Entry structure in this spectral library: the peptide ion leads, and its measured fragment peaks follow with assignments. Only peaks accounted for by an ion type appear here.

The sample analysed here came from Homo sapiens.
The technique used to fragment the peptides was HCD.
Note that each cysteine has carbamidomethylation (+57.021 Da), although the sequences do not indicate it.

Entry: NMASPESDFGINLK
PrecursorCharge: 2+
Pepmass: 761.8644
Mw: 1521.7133
m_z: [120.081, 147.112, 159.077, 185.093, 189.087, 199.072, 217.082, 218.096, 227.103, 229.064, 246.091, 300.101, 314.135, 317.128, 374.240, 386.149, 404.159, 429.160, 544.346, 560.288, 603.806, 691.415, 893.474, 1022.518, 1119.569, 1206.599, 1277.639]
RelativeIntensity: [13, 6, 8, 5, 12, 8, 8, 58, 8, 13, 93, 16, 5, 57, 17, 6, 14, 9, 15, 27, 6, 21, 22, 13, 100, 44, 34]
label: ["imm. F", "y1", "internal AS", "internal SP", "internal ES-CO", "internal ES-H2O", "internal ES", "a2", "internal PE", "b2-NH3", "b2", "b3-NH3", "internal SPE", "b3", "y3", "b4-H2O", "b4", "internal PESD", "y5", "y10²⁺", "y11²⁺", "y6", "y8", "y9", "y10", "y11", "y12"]
Posterior probability: 99%